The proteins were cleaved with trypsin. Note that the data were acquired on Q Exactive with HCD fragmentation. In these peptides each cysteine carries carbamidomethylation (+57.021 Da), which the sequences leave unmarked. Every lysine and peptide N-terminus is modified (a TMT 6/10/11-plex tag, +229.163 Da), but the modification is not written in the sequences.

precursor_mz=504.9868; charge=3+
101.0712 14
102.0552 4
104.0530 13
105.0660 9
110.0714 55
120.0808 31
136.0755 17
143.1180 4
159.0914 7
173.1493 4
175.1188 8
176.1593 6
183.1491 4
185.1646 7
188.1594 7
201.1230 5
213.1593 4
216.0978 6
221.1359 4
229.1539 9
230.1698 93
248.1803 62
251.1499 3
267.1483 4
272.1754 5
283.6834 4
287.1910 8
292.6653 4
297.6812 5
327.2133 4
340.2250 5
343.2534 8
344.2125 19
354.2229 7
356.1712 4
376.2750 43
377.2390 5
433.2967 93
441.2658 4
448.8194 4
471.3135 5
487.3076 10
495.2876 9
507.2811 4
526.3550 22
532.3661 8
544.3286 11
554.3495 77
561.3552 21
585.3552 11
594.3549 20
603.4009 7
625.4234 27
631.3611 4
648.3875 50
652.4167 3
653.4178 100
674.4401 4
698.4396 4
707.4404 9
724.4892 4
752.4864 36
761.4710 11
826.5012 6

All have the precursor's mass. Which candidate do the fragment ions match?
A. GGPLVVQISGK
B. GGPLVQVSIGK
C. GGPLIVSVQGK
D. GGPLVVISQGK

Pick D, GGPLVVISQGK.

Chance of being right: 99%
Assignments:
* 376.28 = y1
* 433.30 = y2
* 561.36 = y3
* 648.39 = y4
* 761.47 = y5
* 287.19 = b1
* 344.21 = b2
* 441.27 = b3
* 554.35 = b4
* 653.42 = b5
* 752.49 = b6
* 544.33 = y3-NH3
* 631.36 = y4-NH3
* 526.36 = a4
* 625.42 = a5
* 724.49 = a6
* 185.16 = int(LV-CO)
* 201.12 = int(IS)
* 213.16 = int(LV)
* 216.10 = int(SQ)
* 101.07 = immonium Q
* 230.17 = tag ion